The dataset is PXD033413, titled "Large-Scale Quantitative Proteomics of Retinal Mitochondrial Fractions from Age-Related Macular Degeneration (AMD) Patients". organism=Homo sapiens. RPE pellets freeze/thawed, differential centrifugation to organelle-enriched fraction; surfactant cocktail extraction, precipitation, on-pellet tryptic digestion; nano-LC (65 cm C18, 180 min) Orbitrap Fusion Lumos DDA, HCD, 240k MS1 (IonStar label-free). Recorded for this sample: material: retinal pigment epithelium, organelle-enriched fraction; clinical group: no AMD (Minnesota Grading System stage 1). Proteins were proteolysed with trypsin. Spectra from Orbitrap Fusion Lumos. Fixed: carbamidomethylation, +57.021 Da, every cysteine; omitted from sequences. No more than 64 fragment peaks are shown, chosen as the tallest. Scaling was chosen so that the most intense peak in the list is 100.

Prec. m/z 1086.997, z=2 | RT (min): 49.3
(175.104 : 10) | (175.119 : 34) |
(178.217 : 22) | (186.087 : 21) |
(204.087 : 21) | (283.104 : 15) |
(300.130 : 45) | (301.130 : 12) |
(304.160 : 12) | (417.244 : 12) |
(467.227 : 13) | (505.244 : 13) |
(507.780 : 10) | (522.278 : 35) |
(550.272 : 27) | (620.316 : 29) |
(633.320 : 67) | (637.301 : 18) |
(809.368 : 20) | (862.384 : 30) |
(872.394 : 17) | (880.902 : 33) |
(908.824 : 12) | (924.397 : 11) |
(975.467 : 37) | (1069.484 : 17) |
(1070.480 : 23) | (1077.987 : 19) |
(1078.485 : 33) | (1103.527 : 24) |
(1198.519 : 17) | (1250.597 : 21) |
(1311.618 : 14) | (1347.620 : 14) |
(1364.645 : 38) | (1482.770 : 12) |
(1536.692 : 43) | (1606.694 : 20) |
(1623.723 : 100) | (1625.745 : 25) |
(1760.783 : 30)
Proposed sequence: ANNLHSGDNFQLNDSEIER (confidence 99%)
Mods: none
Calculated mass: 2171.9832 Da
Intensity explained: 80%
Cleavages seen: 14 of 18
Organism: Homo sapiens
Precursor neutral mass: 2171.979 Da
Residues whose order the peaks leave open: A1-N2, G7-D8, N13-D14, S15-E16
Fragment annotation: 175.119 [y1], 186.087 [b2], 283.104 [b3-NH3], 300.130 [b3], 304.160 [y2], 417.244 [y3], 522.278 [a5], 550.272 [b5], 633.320 [y5], 637.301 [b6], 809.368 [b8], 862.384 [y7], 872.394 [y15-NH3 2+], 880.902 [y15 2+], 975.467 [y8], 1070.480 [b10], 1077.987 [prec-H2O 2+], 1078.485 [prec-NH3 2+], 1103.527 [y9], 1198.519 [b11], 1250.597 [y10], 1311.618 [b12], 1347.620 [y11-NH3], 1364.645 [y11], 1536.692 [y13], 1606.694 [y14-NH3], 1623.723 [y14], 1760.783 [y15]